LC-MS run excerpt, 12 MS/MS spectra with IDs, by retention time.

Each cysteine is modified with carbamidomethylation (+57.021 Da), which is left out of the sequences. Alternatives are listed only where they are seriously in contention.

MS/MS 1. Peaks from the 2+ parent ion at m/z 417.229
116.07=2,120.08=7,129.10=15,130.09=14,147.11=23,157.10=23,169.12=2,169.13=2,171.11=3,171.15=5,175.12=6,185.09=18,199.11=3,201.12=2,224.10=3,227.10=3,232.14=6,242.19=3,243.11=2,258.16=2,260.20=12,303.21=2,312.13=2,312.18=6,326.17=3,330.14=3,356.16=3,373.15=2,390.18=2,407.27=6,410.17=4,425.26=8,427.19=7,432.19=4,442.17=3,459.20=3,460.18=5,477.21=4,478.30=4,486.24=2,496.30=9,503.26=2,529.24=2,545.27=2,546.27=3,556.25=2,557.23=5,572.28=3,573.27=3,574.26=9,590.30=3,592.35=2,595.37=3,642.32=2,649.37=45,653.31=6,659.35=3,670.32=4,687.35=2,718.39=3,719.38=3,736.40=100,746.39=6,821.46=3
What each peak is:
ion	m/z
y1 +K	147.11
y2 +L	260.20
y3 +F	407.27
y4 +A	478.30
y5 +N	592.35
y6 +G	649.37
y7 +S	736.40
b2 +PS	185.09
b4 +GN	356.16
b5 +A	427.19
b6 +F	574.26
b7 +L	687.35
y1-H2O	129.10
y1-NH3	130.09
y2-H2O	242.19
y7-H2O	718.39
b3-H2O	224.10
b5-NH3	410.17
b6-H2O	556.25
b6-NH3	557.23
b7-NH3	670.32
a2	157.10
a6	546.27
a7	659.35
internal-GNA	243.11
internal-SGNA	330.14
internal-GNAF	390.18
immonium F	120.08
Candidate: PSGNAFLK
P(correct): 0.99
Other candidates: -
Theoretical neutral mass: 832.4443 Da
Observed mass: 832.443 Da
Order not shown by the fragments: none

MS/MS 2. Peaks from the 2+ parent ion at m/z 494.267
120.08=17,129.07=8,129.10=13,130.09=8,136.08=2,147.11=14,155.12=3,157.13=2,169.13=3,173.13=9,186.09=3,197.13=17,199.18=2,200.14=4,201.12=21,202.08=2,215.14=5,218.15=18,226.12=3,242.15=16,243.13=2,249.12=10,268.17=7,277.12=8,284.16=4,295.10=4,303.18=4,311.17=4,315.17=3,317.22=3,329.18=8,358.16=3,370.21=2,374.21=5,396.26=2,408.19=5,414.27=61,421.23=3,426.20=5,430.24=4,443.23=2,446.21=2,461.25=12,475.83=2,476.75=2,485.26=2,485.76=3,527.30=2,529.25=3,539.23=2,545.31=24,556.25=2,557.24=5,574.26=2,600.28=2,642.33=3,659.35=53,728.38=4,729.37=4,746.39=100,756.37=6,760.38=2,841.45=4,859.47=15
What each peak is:
ion	m/z
y1 +K	147.11
y2 +A	218.15
y3 +V	317.22
y4 +P	414.27
y5 +M	545.31
y6 +N	659.35
y7 +S	746.39
y8 +L	859.47
y8 2+	430.24
b2 +GA	129.07
b3 +L	242.15
b4 +S	329.18
b5 +N	443.23
b6 +M	574.26
y1-H2O	129.10
y1-NH3	130.09
y2-H2O	200.14
y2-NH3	201.12
y4-H2O	396.26
y6-NH3	642.33
y7-H2O	728.38
y8-H2O 2+	421.23
b4-H2O	311.17
b5-NH3	426.20
b6-H2O	556.25
b6-NH3	557.24
p-H2O 2+	485.26
internal-PV-CO	169.13
internal-PV	197.13
internal-SN	202.08
internal-PVA	268.17
internal-LSN	315.17
internal-LSNM	446.21
Candidate: GALSNMPVAK
P(correct): 0.99
Other candidates: -
Theoretical neutral mass: 986.5219 Da
Observed mass: 986.519 Da
Order not shown by the fragments: G1-A2

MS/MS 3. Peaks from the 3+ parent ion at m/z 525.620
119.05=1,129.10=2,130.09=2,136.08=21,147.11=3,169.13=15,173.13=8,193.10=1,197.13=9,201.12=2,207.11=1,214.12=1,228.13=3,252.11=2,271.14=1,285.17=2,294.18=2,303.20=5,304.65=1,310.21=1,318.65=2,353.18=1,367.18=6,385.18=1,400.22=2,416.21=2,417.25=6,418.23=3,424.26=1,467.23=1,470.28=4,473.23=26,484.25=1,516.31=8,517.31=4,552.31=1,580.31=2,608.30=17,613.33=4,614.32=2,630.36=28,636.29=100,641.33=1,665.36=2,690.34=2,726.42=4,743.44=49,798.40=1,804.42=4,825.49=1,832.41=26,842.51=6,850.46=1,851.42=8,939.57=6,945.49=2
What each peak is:
ion	m/z
y1 +K	147.11
y3 +GV	303.20
y4 +N	417.25
y5 +V	516.31
y6 +N	630.36
y7 +L	743.44
y8 +V	842.51
y9 +P	939.57
y9 2+	470.28
b2 +RQ	285.17
b3 +M	416.21
b4 +G	473.23
b5 +Y	636.29
b5 2+	318.65
b6 2+ +P	367.18
b7 +V	832.41
b8 +L	945.49
y1-H2O	129.10
y1-NH3	130.09
y4-NH3	400.22
y6-NH3	613.33
y7-NH3	726.42
y8-NH3	825.49
a5	608.30
a7	804.42
internal-PV-CO	169.13
internal-PV	197.13
internal-NV	214.12
internal-LN	228.13
internal-VNG	271.14
internal-PVL	310.21
internal-NVNG	385.18
internal-PVLN	424.26
immonium Y	136.08
Candidate: RQMGYPVLNVNGVK
P(correct): 0.99
Other candidates: -
Theoretical neutral mass: 1573.8399 Da
Observed mass: 1573.838 Da
Order not shown by the fragments: R1-Q2, G12-V13

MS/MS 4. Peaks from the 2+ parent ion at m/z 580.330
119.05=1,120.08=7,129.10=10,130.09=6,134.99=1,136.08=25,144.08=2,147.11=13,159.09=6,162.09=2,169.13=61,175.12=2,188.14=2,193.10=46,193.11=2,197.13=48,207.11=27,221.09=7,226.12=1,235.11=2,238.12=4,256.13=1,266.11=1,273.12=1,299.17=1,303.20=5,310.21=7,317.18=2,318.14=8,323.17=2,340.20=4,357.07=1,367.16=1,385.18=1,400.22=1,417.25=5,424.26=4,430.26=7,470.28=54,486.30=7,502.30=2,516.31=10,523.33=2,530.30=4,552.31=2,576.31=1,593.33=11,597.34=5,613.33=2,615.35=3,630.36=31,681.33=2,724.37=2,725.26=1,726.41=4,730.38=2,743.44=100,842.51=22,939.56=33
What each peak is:
ion	m/z
y1 +K	147.11
y3 +GV	303.20
y4 +N	417.25
y5 +V	516.31
y6 +N	630.36
y7 +L	743.44
y8 +V	842.51
y9 +P	939.56
y9 2+	470.28
b2 +GY	221.09
b3 +P	318.14
b5 +VL	530.30
y1-H2O	129.10
y1-NH3	130.09
y4-NH3	400.22
y6-NH3	613.33
y7-NH3	726.41
a2	193.10
a5	502.30
internal-PV-CO	169.13
internal-PV	197.13
internal-PVL	310.21
internal-NVNG	385.18
internal-PVLN	424.26
internal-PVLNV	523.33
immonium Y	136.08
Candidate: GYPVLNVNGVK
P(correct): 0.90
Other candidates: -
Theoretical neutral mass: 1158.6397 Da
Observed mass: 1158.645 Da
Order not shown by the fragments: G1-Y2, G9-V10

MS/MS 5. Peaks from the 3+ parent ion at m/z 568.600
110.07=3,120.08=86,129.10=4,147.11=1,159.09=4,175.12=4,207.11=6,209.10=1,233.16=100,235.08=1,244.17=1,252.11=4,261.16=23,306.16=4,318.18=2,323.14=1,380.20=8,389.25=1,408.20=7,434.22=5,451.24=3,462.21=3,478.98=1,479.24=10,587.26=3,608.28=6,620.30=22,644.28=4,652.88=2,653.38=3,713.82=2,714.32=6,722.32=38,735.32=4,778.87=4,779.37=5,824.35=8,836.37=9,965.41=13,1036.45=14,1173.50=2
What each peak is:
ion	m/z
y1 +R	175.12
y2 +M	306.16
y3 +Q	434.22
y4 +W	620.30
y5 +D	735.32
y6 +T	836.37
y7 +E	965.41
y8 +A	1036.45
y9 2+ +H	587.26
y10 2+ +N	644.28
y12 2+ +GV	722.32
y13 2+ +L	778.87
b2 +FL	261.16
b3 +G	318.18
y12-NH3 2+	713.82
a2	233.16
internal-HA	209.10
internal-NH	252.11
internal-NHA	323.14
internal-GVNH	408.20
immonium H	110.07
immonium F	120.08
immonium W	159.09
y13 2+ isotope	779.37
Candidate: FLGVNHAETDWQMR
P(correct): 0.99
Other candidates: -
Theoretical neutral mass: 1702.7886 Da
Observed mass: 1702.778 Da
Order not shown by the fragments: none

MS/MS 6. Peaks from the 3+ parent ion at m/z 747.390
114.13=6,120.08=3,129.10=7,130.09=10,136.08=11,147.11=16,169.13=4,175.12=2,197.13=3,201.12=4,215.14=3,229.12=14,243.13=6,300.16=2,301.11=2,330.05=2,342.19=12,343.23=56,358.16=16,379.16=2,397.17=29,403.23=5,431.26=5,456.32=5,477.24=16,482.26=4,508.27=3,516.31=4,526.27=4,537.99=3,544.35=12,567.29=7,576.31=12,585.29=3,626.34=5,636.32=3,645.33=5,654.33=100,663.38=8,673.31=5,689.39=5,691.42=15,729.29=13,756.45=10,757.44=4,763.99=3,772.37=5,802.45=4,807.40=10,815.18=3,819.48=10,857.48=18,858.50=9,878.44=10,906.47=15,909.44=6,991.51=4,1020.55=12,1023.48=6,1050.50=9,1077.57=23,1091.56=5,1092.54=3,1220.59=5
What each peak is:
ion	m/z
y1 +K	147.11
y3 +PV	343.23
y4 +I	456.32
y6 +WN	756.45
y7 +T	857.48
y8 +Y	1020.55
y9 +G	1077.57
b3 +RAN	342.19
b5 +PS	526.27
b6 +Q	654.33
b10	1050.50
b12 +LG	1220.59
y1-H2O	129.10
y1-NH3	130.09
b5-H2O	508.27
b6-H2O	636.32
a6	626.34
internal-PV-CO	169.13
internal-PV	197.13
internal-DL-CO	201.12
internal-DL	229.12
internal-PPSD	397.17
immonium Y	136.08
Candidate: RANPSQPPSDLGYTWNIPVK
P(correct): 0.90
Other candidates: -
Theoretical neutral mass: 2239.1386 Da
Observed mass: 2239.148 Da
Order not shown by the fragments: R1-N3, P4-S5, P7-D10, W15-N16, P18-V19

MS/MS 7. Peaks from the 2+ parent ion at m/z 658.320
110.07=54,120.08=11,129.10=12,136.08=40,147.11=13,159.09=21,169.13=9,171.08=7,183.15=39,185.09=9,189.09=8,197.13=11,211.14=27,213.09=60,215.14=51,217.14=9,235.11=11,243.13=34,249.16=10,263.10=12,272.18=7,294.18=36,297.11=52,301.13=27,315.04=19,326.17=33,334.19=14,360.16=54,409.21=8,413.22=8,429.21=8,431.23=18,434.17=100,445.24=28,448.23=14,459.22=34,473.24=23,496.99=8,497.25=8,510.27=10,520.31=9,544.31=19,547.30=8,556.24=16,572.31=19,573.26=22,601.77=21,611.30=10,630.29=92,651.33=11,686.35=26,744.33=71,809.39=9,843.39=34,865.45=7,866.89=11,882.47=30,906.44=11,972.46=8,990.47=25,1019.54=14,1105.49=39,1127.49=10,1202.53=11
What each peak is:
ion	m/z
y2 +YD	297.11
y3 +H	434.17
y5 +PV	630.29
y6 +N	744.33
y8 +FV	990.47
y9 +D	1105.49
y10 +P	1202.53
y10 2+	601.77
b2 +LP	211.14
b3 +D	326.17
b4 +F	473.24
b5 +V	572.31
b6 +N	686.35
b8 +PV	882.47
b9 +H	1019.54
b9 2+	510.27
y8-H2O	972.46
b8-NH3	865.45
a2	183.15
a4	445.24
a5	544.31
internal-PV-CO	169.13
internal-PD-CO	185.09
internal-PV	197.13
internal-PD	213.09
internal-DF-CO	235.11
internal-DF	263.10
internal-HY	301.13
internal-PVH	334.19
internal-PDF	360.16
internal-NPVH	448.23
internal-PDFV	459.22
internal-PVHY	497.25
internal-PDFVN	573.26
immonium H	110.07
immonium F	120.08
immonium Y	136.08
Candidate: LPDFVNPVHYD
P(correct): 0.99
Other candidates: -
Theoretical neutral mass: 1314.6245 Da
Observed mass: 1314.625 Da
Order not shown by the fragments: P7-V8, Y10-D11

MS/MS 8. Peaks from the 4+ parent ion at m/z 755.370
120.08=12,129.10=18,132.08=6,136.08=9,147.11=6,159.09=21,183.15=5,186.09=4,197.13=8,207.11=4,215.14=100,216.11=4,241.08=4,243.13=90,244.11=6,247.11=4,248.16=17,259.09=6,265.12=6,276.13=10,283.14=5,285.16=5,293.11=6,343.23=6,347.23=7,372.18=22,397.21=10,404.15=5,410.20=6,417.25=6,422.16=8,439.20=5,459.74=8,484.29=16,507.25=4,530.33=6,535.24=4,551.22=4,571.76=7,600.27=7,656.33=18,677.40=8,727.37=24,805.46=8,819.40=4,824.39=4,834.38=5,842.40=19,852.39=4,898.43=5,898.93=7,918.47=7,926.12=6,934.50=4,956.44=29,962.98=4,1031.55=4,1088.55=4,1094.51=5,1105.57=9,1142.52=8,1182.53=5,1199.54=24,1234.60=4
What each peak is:
ion	m/z
y1 +K	147.11
y2 +T	248.16
y3 +V	347.23
y4 +H	484.29
y6 +GD	656.33
y7 +A	727.37
y8 +D	842.40
y9 +N	956.44
y10 +W	1142.52
y10 2+	571.76
y11 +G	1199.54
y11 2+	600.27
y17 2+	898.43
b2 +IE	243.13
b3 +E	372.18
b4 +Y	535.24
b9	1094.51
b19 2+	1088.55
y1-H2O	129.10
y8-H2O	824.39
a2	215.14
internal-QG	186.09
internal-GW-CO	216.11
internal-EE-H2O	241.08
internal-GW	244.11
internal-EE	259.09
internal-EY-CO	265.12
internal-FQ	276.13
internal-GQV	285.16
internal-EY	293.11
internal-PIAD	397.21
internal-YFQ	439.20
immonium F	120.08
immonium Y	136.08
immonium W	159.09
y17 2+ isotope	898.93
Candidate: IEEYFQGQVKPIADSLGWNDAGDHVTK at M+1
P(correct): 0.90
Other candidates: -
Theoretical neutral mass: 3016.4567 Da
Observed mass: 3017.451 Da (M+1 peak)
Order not shown by the fragments: I1-E2, F5-V9, P11-L16, G22-D23

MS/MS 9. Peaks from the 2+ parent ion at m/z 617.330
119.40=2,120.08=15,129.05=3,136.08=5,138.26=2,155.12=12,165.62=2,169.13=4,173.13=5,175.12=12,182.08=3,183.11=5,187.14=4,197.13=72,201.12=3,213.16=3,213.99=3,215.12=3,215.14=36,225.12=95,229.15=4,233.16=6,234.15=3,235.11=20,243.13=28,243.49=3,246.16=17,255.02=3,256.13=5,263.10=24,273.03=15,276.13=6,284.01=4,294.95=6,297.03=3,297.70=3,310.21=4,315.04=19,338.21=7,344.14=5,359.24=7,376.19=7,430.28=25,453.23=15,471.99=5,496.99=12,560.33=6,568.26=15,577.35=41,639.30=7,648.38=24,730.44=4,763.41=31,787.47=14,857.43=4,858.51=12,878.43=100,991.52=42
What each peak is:
ion	m/z
y1 +R	175.12
y2 +A	246.16
y3 +L	359.24
y4 +A	430.28
y5 +F	577.35
y6 +A	648.38
y7 +D	763.41
y8 +D	878.43
y9 +I	991.52
b2 +[Acetyl]-SL	243.13
b2-H2O	225.12
b3-H2O	338.21
b4-H2O	453.23
b5-H2O	568.26
b6-H2O	639.30
a2	215.14
internal-IDD	344.14
immonium F	120.08
Candidate: [Acetyl]-SLIDDAFALAR
P(correct): 0.90
Other candidates: -
Theoretical neutral mass: 1232.6401 Da
Observed mass: 1232.645 Da
Order not shown by the fragments: S1-L2

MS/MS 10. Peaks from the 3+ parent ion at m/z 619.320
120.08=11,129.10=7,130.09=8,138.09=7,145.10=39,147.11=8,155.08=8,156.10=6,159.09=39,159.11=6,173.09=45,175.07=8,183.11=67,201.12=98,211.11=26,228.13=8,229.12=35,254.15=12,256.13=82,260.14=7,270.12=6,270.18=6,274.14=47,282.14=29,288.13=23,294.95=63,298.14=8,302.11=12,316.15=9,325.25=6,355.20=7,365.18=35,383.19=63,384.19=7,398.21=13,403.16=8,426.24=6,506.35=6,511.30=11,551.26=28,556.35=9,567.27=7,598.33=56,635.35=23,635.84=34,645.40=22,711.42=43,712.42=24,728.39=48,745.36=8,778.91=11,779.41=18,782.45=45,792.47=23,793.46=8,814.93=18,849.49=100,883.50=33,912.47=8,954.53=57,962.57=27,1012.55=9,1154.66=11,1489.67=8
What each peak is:
ion	m/z
y1 +K	147.11
y3 +NH	398.21
y4 +L	511.30
y5 +S	598.33
y6 +L	711.42
y7 +A	782.45
y8 +T	883.50
y9 +A	954.53
y11 +SI	1154.66
y12 2+ +D	635.35
y13 2+ +W	728.39
y14 2+ +T	778.91
b2 +EV	229.12
y1-H2O	129.10
y1-NH3	130.09
b2-H2O	211.11
b3-H2O	282.14
b4-H2O	383.19
a2	201.12
internal-AT-CO	145.10
internal-AT-H2O	155.08
internal-AT	173.09
internal-LN	228.13
internal-TW-CO	260.14
internal-TW-H2O	270.12
internal-TW	288.13
internal-DSI-H2O	298.14
internal-WD	302.11
internal-DSI	316.15
internal-TWD	403.16
immonium W	159.09
y12 2+ isotope	635.84
y14 2+ isotope	779.41
Candidate: EVATWDSIATALSLNHK
P(correct): 0.99
Other candidates: -
Theoretical neutral mass: 1854.9476 Da
Observed mass: 1854.938 Da
Order not shown by the fragments: E1-V2, S7-I8, N15-H16

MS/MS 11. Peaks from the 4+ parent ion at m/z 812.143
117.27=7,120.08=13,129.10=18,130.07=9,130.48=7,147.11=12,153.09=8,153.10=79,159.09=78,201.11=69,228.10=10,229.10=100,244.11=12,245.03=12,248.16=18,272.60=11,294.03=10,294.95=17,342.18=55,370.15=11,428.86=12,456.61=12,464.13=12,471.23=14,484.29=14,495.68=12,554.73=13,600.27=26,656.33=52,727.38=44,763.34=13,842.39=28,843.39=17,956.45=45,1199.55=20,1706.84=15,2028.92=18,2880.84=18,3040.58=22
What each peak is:
ion	m/z
y1 +K	147.11
y2 +T	248.16
y4 +HV	484.29
y6 +GD	656.33
y7 +A	727.38
y8 +D	842.39
y9 +N	956.45
y11 +GW	1199.55
b2 +PM	229.10
b3 +I	342.18
b4 +E	471.23
b5 +E	600.27
b6 +Y	763.34
y1-H2O	129.10
a2	201.11
internal-GW	244.11
immonium F	120.08
immonium W	159.09
Candidate: PMIEEYFQGQVKPIADSLGWNDAGDHVTK
P(correct): 0.90
Other candidates: -
Theoretical neutral mass: 3244.5499 Da
Observed mass: 3244.543 Da
Order not shown by the fragments: P1-M2, F7-L18, G19-W20, G24-D25, H26-V27

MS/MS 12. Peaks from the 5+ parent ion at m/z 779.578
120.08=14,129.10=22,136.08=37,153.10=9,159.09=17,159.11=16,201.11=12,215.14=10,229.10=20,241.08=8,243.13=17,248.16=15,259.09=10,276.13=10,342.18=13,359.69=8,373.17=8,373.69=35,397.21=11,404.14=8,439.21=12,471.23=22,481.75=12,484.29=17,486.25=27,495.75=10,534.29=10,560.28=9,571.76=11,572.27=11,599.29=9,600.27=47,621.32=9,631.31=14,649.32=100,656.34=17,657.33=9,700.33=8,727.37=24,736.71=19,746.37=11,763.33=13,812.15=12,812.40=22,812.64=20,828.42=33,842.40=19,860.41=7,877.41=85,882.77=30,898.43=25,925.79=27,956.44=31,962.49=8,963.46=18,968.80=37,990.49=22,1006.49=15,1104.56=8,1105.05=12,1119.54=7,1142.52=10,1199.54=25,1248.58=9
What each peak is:
ion	m/z
y2 +TK	248.16
y4 +HV	484.29
y6 +GD	656.34
y7 +A	727.37
y8 +D	842.40
y9 +N	956.44
y10 +W	1142.52
y10 2+	571.76
y11 +G	1199.54
y11 2+	600.27
y13 2+ +SL	700.33
y17 2+	898.43
y17 3+	599.29
y18 2+ +K	962.49
y21 2+ +GQV	1104.56
y21 3+	736.71
y23 3+ +FQ	828.42
y24 3+ +Y	882.77
y25 3+ +E	925.79
y26 3+ +E	968.80
y27 3+ +I	1006.49
b3 +DKE	373.17
b4 +L	486.25
b5 +Y	649.32
b6 +P	746.37
b6 2+	373.69
b7 +M	877.41
b7 2+	439.21
b8 +I	990.49
b8 2+	495.75
b9 +E	1119.54
b9 2+	560.28
b10 +E	1248.58
y1-H2O	129.10
b5-H2O	631.31
a5	621.32
internal-PM-CO	201.11
internal-EL-CO	215.14
internal-PM	229.10
internal-EE-H2O	241.08
internal-EL	243.13
internal-EE	259.09
internal-FQ	276.13
internal-PMI	342.18
internal-PIAD	397.21
internal-PMIE	471.23
internal-KELY	534.29
internal-PMIEEY	763.33
immonium F	120.08
immonium Y	136.08
immonium W	159.09
y10 2+ isotope	572.27
Candidate: DKELYPMIEEYFQGQVKPIADSLGWNDAGDHVTK
P(correct): 0.99
Other candidates: -
Theoretical neutral mass: 3892.8618 Da
Observed mass: 3892.854 Da
Order not shown by the fragments: D1-E3, F12-Q13, G14-V16, P18-D21, S22-L23, G29-D30, H31-V32, T33-K34

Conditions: Origin (species): Homo sapiens. How were the ions fragmented? By HCD.